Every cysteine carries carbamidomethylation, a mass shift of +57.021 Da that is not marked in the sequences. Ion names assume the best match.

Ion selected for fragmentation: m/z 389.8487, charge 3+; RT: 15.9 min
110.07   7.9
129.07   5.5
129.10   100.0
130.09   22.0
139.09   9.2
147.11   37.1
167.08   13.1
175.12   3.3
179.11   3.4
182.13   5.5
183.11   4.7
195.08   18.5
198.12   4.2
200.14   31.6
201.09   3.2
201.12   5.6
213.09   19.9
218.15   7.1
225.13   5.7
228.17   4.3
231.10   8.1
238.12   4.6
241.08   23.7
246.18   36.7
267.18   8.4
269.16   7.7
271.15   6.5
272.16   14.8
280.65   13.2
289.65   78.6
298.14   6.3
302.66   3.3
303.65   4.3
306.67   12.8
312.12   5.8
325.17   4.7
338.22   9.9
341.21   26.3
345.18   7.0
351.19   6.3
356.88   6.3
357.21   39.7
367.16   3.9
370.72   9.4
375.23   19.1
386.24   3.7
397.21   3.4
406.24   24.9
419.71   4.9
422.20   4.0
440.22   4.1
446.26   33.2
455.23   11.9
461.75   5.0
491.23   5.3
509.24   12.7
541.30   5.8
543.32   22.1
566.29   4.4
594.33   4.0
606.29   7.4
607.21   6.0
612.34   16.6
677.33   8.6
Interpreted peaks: 129.10 y1-18, 357.21 y3-18, 147.11 y1, 246.18 y2, 446.26 y4, 200.14 internal AK, 406.24 y8-98^2, 241.08 b2-18, 543.32 y5, 130.09 y1-17, 375.23 y3, 612.34 y6-98, 272.16 y5^2, 306.67 y6-98^2, 455.23 y8^2, 370.72 y7-98^2, 231.10 a2, 298.14 internal PAE, 607.21 b5-18, 312.12 b3-18, 419.71 y7^2, 228.17 y2-18, 440.22 b4-18, 397.21 internal PAEV, 179.11 y3-18^2, 201.09 internal EA
Possible sequences: {"EEAKS(+79.97)PAEVK": 0.99}
Calculated monoisotopic mass: 1166.5220 Da; Precursor error: +1.9 ppm; Matched intensity: 58%; Cleavages seen: 7 of 9; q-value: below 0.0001; From protein: Neurofilament heavy polypeptide (NEFH, P12036); Organism: Homo sapiens; Residues the ladder does not order: K4-S5

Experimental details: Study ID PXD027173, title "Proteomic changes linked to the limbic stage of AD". Taxon: Homo sapiens. Sample conditions: material: brain tissue, perirhinal cortex; clinical group: Alzheimer's disease (Braak stage III-IV); extract: Fe(III)-IMAC phosphopeptide enrichment. The sample was digested using trypsin. Instrument used: Q Exactive HF. Fragmentation used: HCD.